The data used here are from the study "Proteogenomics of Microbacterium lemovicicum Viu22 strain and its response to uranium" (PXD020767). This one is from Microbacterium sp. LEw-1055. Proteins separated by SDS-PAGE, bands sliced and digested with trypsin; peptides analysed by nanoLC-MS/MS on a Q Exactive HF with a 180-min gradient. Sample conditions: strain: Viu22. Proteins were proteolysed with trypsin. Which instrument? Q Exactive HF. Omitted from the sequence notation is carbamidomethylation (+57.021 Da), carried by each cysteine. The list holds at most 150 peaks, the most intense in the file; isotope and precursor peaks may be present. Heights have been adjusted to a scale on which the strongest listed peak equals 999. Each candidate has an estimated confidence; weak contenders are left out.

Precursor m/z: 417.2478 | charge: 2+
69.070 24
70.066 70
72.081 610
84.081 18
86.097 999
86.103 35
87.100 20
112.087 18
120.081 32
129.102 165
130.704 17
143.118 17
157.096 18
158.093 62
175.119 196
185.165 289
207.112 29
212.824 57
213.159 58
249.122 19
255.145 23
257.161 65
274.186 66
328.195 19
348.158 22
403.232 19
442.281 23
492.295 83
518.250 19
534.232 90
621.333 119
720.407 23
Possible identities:
1) IVEFAVR | 0.99
Modified residues: none; Calculated mass: 832.4807 Da; Matched intensity: 81%; Bond coverage: 5 of 6; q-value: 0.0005; Precursor neutral mass: 832.481 Da; Order taken from the database: F4-A5
Fragment ions: 72.081 is imm(V); 86.097 is imm(L/I); 87.100 is imm(L/I) M+1; 112.087 is imm(R-NH3); 120.081 is imm(F); 158.093 is y1-NH3+; 175.119 is y1+; 185.165 is a2+; 213.159 is b2+; 257.161 is y2-NH3+; 274.186 is y2+; 328.195 is y3-NH3+; 348.158 is int. EFA; 492.295 is y4+; 621.333 is y5+; 720.407 is y6+